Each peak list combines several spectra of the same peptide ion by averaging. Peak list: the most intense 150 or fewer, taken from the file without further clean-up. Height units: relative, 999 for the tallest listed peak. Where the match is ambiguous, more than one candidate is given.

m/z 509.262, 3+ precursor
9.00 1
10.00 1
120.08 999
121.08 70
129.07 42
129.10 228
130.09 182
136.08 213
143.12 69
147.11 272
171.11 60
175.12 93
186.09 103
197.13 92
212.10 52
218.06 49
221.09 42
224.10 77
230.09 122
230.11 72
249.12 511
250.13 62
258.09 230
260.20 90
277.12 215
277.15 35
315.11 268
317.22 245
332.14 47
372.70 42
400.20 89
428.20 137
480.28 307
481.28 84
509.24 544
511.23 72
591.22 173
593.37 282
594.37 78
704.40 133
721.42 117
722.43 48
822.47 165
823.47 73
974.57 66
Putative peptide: FEPC[+57.0215]GLTQLYGLK
Certainty: very high, 99%
Mods: carbamidomethylation on C4
Chemical formula: C70H108N16O20S
Bonds covered: 9 of 12
Protein: Glycogen synthase (glgA, P0A6U8)
Species: Escherichia coli
Peaks accounted for: 120.08 is imm F, 121.08 is imm F M+1, 129.10 is y1-18, 130.09 is y1-17, 136.08 is imm Y, 143.12 is GL-28 internal, 147.11 is y1, 171.11 is GL internal, 212.10 is TQ-18 internal, 218.06 is C[+57.0215]G internal, 221.09 is YG internal, 230.09 is PC[+57.0215]-28 internal, 230.11 is TQ internal, 249.12 is a2, 250.13 is a2 M+1, 258.09 is PC[+57.0215] internal, 260.20 is y2, 277.12 is b2, 277.15 is LY internal, 315.11 is PC[+57.0215]G internal, 317.22 is y3, 428.20 is PC[+57.0215]GL internal, 480.28 is y4, 481.28 is y4 M+1, 591.22 is b5, 593.37 is y5, 594.37 is y5 M+1, 721.42 is y6, 722.43 is y6 M+1, 822.47 is y7, 823.47 is y7 M+1, 974.57 is y9-18

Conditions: The biological material was derived from Escherichia coli. Fragment ions were generated by HCD.